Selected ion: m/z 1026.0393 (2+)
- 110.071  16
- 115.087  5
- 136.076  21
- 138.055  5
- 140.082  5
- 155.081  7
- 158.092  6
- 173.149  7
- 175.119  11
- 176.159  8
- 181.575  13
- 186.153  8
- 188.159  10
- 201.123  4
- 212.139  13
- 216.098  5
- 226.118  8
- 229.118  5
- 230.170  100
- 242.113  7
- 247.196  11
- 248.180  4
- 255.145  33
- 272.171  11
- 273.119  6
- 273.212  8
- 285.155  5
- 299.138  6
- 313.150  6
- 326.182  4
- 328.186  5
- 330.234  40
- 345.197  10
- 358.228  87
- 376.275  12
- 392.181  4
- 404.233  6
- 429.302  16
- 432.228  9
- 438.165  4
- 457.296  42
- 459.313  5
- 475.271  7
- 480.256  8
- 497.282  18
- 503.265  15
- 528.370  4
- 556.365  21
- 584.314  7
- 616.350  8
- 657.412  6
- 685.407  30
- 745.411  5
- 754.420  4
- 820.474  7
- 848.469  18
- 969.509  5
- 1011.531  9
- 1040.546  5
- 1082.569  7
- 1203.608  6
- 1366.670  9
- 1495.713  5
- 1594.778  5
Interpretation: [TMT6plex]-QVVEYYASQGISPGAPR
Est. probability: 0.99
Lower-ranked matches: -
PTMs: a TMT 6/10/11-plex tag on the N-terminus
Molecular formula: C89[13C]4H144N23[15N]O28
Calculated mass: 2050.0686 Da
Cleavages seen: 12 of 16
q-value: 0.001
Precursor neutral mass: 2050.064 Da
Order not shown by the fragments: S8-Q9, G10-I11, P13-A15
Interpreted peaks: 136.076 -> Y immonium, 155.081 -> internal PG, 158.092 -> y1-NH3, 175.119 -> y1, 201.123 -> internal IS, 216.098 -> internal SQ, 226.118 -> internal PGA, 229.118 -> internal VE, 230.170 -> whole tag, 242.113 -> internal SPG, 255.145 -> y2-NH3, 272.171 -> y2, 273.119 -> internal SQG, 313.150 -> internal SPGA, 326.182 -> y3-NH3, 328.186 -> internal VVE, 330.234 -> a1, 358.228 -> b1, 392.181 -> internal VEY, 429.302 -> a2, 457.296 -> b2, 480.256 -> y5-NH3, 497.282 -> y5, 528.370 -> a3, 556.365 -> b3, 584.314 -> y6, 657.412 -> a4, 685.407 -> b4, 754.420 -> y8, 820.474 -> a5, 848.469 -> b5, 969.509 -> y10, 1011.531 -> b6, 1040.546 -> y11, 1082.569 -> b7, 1203.608 -> y12, 1366.670 -> y13, 1495.713 -> y14, 1594.778 -> y15

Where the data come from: The material is from Mus musculus. Experimental condition: strain: C57BL/6J background; material: hippocampus; time: postnatal day 20; extract: total proteome (phospho-enrichment flow-through), high-pH reversed-phase fraction; tmt mix: 5 control and 5 Ndr1/2 double knockout hippocampi; fraction: high-pH fraction 4. For digestion, trypsin was used. The peptide ions were fragmented by HCD; the mass spectrometer was Orbitrap Eclipse.